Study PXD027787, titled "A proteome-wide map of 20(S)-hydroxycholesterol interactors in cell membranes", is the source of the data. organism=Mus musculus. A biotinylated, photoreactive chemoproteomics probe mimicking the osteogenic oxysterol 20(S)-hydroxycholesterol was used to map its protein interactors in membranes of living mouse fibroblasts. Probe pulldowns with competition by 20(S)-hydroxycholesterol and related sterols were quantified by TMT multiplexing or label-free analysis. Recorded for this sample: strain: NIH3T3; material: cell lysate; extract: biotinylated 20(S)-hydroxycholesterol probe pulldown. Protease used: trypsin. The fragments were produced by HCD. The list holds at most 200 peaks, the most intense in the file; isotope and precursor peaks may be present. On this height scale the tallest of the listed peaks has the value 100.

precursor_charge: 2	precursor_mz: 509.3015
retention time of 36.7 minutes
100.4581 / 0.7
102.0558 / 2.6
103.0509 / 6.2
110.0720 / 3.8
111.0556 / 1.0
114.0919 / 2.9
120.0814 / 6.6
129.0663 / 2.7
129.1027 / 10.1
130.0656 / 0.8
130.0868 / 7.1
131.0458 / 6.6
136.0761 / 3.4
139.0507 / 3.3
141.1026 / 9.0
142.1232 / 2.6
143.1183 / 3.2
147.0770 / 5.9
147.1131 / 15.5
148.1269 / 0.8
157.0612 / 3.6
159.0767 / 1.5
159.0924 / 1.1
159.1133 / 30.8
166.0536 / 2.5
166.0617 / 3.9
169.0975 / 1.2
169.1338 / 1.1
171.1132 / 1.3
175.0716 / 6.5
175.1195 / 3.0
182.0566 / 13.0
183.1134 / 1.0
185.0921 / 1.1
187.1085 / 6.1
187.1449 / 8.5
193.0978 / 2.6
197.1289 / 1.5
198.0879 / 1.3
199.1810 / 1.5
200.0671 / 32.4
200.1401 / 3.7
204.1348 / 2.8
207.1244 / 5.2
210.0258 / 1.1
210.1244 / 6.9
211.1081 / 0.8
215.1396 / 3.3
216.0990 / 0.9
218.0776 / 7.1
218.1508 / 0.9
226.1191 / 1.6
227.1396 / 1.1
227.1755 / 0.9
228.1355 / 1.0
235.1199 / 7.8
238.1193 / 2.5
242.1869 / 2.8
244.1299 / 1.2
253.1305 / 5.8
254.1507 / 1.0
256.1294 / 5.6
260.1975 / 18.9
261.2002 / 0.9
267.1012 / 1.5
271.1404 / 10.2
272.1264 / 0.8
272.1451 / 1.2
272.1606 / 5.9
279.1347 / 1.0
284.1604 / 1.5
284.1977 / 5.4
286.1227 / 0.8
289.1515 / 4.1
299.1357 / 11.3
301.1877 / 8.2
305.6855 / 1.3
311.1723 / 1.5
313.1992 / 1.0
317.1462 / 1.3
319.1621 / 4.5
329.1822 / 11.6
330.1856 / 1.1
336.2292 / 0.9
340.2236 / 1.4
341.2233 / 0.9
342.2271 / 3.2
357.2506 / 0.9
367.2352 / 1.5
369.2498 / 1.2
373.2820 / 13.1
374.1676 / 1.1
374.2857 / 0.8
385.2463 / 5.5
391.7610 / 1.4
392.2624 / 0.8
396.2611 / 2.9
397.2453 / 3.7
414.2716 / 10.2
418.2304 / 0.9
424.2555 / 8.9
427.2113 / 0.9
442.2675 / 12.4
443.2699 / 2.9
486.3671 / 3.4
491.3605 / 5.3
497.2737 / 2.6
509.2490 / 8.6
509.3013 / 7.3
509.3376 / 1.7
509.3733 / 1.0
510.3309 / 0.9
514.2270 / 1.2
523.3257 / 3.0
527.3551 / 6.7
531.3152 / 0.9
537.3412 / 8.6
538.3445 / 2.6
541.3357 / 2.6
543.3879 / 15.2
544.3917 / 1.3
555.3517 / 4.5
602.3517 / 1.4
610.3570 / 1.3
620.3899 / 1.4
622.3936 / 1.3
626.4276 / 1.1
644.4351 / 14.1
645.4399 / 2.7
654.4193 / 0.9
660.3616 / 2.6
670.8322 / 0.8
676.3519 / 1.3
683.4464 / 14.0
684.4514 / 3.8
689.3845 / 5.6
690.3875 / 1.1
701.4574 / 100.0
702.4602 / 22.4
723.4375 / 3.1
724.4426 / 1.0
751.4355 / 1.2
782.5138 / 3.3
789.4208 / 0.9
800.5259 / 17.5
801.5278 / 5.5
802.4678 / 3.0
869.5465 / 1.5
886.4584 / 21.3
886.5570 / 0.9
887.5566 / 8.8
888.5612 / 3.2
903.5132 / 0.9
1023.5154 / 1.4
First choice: (carb)-SSVGTGLLLK, probability 85%
Modifications: carbamylation on the N-terminus
Theoretical neutral mass: 1016.5866 Da
Precursor error: +1.8 ppm
Bonds covered: 9 of 9
From protein: Transferrin receptor protein 1 (Tfrc, Q62351)
Protein positions: 422-431
Organism: Mus musculus
Fragment assignments:
mz,ion
147.1131,y1
260.1975,y2
373.2820,y3
486.3671,y4
543.3879,y5
644.4351,y6
701.4574,y7
800.5259,y8
887.5566,y9
131.0458,b1
218.0776,b2
317.1462,b3
374.1676,b4
129.1027,y1-H2O
130.0868,y1-NH3
242.1869,y2-H2O
626.4276,y6-H2O
683.4464,y7-H2O
342.2271,y7-H2O^2
782.5138,y8-H2O
391.7610,y8-H2O^2
869.5465,y9-H2O
200.0671,b2-H2O
299.1357,b3-H2O
514.2270,b6-H2O
103.0509,a1
289.1515,a3
509.3013,precursor^2
143.1183,int GL-CO
159.0767,int GT
159.1133,int SV-CO
169.0975,int SV-H2O
171.1132,int GL
187.1085,int SV
198.0879,int GTG-H2O
199.1810,int LL-CO
216.0990,int GTG
226.1191,int SVG-H2O
227.1755,int LL
244.1299,int SVG
254.1507,int TGL-H2O
272.1606,int TGL
284.1977,int GLL
329.1822,int GTGL
385.2463,int TGLL
261.2002,y2 M+1
330.1856,int GTGL M+1
374.2857,y3 M+1
392.2624,y8-H2O^2 M+1
544.3917,y5 M+1
645.4399,y6 M+1
684.4514,y7-H2O M+1
702.4602,y7 M+1
801.5278,y8 M+1
888.5612,y9 M+1